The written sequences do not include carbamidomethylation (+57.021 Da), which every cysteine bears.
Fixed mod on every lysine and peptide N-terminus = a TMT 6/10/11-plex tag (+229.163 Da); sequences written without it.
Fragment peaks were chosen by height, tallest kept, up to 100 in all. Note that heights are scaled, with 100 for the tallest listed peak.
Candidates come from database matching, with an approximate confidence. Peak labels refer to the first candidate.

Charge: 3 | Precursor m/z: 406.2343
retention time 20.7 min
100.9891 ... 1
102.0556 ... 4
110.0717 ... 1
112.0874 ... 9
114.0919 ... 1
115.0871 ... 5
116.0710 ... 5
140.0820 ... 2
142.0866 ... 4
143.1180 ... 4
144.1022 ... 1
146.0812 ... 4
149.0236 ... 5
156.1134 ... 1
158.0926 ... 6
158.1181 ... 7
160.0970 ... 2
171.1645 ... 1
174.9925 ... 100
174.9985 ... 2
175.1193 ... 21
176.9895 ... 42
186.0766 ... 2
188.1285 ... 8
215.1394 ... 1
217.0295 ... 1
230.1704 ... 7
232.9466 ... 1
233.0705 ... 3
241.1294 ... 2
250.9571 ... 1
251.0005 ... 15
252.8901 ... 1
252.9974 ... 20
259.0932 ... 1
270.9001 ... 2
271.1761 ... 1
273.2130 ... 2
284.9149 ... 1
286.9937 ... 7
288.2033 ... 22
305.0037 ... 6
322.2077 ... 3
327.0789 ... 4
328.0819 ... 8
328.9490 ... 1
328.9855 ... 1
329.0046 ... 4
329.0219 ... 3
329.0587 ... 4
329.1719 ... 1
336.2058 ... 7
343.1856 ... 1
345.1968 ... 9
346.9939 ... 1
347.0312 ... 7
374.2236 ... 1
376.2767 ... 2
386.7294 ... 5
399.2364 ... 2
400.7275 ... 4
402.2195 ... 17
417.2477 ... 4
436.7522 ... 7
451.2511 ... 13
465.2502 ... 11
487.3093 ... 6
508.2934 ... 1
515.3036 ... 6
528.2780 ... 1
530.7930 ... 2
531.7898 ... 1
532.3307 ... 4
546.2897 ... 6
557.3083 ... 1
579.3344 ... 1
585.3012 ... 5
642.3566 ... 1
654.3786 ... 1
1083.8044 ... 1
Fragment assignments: 288.2033 = y2, 175.1193 = y1, 402.2195 = b2, 465.2502 = b6^2, 345.1968 = b1, 112.0874 = immonium R-NH3, 230.1704 = intact tag, 336.2058 = b4^2, 436.7522 = y7^2, 546.2897 = y4, 515.3036 = b3, 158.0926 = y1-NH3, 487.3093 = a3, 417.2477 = y3, 102.0556 = immonium E, 400.7275 = b5^2, 399.2364 = y3-H2O, 271.1761 = y2-NH3, 528.2780 = y4-H2O, 374.2236 = a2, 654.3786 = b4-NH3, 343.1856 = y5-NH3^2
Best match: DGLREEIR
How sure: 0.99
Chemical formula: C48[13C]4H90N15[15N]O17 | Precursor error: +3.0 ppm | Bond coverage: 7 of 7 | Protein match: Syncoilin (Sync, Q9EPM5) | Residues: 222-229 | Species: Mus musculus

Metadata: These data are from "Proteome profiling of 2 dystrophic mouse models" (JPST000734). Sample species: Mus musculus. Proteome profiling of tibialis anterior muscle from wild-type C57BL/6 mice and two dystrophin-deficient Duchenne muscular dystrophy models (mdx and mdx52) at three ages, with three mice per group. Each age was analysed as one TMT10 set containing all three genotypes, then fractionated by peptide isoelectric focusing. Experimental condition: strain: C57BL/6 background; material: tibialis anterior muscle; health: mixed: healthy and Duchenne muscular dystrophy models; multiplexed genotypes: wild type, mdx, mdx52 (3 mice each); fraction: IEF fraction 49. Cleavage enzyme: trypsin. The mass spectrometer used was Q Exactive, with HCD as the fragmentation method.